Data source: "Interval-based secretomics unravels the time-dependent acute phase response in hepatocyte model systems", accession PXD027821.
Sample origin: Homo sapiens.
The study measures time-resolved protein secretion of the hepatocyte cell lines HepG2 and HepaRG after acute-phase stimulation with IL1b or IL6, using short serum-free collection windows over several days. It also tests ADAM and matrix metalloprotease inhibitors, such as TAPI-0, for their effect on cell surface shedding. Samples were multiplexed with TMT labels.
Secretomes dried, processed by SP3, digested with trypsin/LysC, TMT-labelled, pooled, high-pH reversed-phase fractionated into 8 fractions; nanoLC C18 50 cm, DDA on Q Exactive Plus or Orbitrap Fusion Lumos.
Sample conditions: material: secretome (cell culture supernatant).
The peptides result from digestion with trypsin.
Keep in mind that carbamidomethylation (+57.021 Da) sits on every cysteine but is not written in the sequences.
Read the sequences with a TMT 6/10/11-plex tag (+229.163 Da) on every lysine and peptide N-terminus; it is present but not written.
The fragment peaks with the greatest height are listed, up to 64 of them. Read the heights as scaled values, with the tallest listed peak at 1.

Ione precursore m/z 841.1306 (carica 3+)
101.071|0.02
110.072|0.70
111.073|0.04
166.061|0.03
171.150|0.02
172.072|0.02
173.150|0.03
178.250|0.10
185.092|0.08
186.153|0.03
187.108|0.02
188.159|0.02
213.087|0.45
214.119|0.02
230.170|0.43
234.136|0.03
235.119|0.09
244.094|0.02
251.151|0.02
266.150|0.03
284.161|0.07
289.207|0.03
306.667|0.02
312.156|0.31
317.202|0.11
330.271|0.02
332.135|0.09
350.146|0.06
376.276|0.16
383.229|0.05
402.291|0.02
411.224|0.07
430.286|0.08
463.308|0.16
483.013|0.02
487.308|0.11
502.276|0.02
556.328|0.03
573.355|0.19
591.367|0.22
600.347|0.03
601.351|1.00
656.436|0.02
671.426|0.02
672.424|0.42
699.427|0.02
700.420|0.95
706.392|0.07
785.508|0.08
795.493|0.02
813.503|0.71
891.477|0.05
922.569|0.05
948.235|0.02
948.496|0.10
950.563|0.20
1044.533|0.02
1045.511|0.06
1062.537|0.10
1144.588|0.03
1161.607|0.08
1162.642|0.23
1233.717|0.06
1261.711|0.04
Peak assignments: 376.276 = y1+ +K | 463.308 = y2+ +S | 591.367 = y3+ +Q | 706.392 = y4+ +D | 891.477 = y6+ +GQ | 948.496 = y7+ +G | 1062.537 = y8+ +N | 1161.607 = y9+ +V | 317.202 = b1+ +S | 430.286 = b2+ +L | 487.308 = b3+ +G | 601.351 = b4+ +N | 700.420 = b5+ +V | 813.503 = b6+ +I | 950.563 = b7+ +H | 1162.642 = b9+ +PD | 1261.711 = b10+ +V | 573.355 = y3-H2O+ | 1044.533 = y8-H2O+ | 1045.511 = y8-NH3+ | 1144.588 = y9-NH3+ | 795.493 = b6-H2O+ | 289.207 = a1+ | 402.291 = a2+ | 672.424 = a5+ | 785.508 = a6+ | 922.569 = a7+ | 1233.717 = a10+ | 172.072 = GN internal | 185.092 = PD-CO internal | 213.087 = PD internal | 214.119 = NV internal | 235.119 = HP internal | 244.094 = QD internal | 251.151 = IH internal | 312.156 = PDV internal | 350.146 = HPD internal | 411.224 = PDVV internal | 101.071 = imm Q | 110.072 = imm H | 230.170 = intact tag | 111.073 = imm H M+1
Sequences that fit:
  SLGNVIHPDVVVNGGQDQSK (prob. 99%)
Mods: only the fixed ones | Elemental formula: C103[13C]8H183N29[15N]2O35 | Monoisotopic mass: 2520.3702 Da | Error: -0.1 ppm | Bond coverage: 17 of 19 | Source protein: Isoleucine--tRNA ligase, mitochondrial (IARS2, Q9NSE4) | Position in protein: 668-687 | Observed mass: 2520.370 Da